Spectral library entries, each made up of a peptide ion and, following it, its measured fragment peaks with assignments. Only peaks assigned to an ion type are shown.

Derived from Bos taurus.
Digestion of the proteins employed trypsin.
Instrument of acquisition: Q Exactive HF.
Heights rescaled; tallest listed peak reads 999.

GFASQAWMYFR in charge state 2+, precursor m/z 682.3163
[101.071,209] imm. Q
[120.081,681] imm. F
[136.075,362] imm. Y
[159.092,155] imm. W
[175.119,560] y1
[177.102,990] a2
[205.097,999] b2
[216.099,165] int. SQ
[276.135,302] b3
[287.135,128] int. ASQ
[322.187,163] y2
[358.173,100] int. ASQA
[485.250,233] y3
[616.290,536] y4
[802.369,655] y5
[873.402,921] y6
[1001.464,282] y7
[1088.494,431] y8
Conf.: 0.99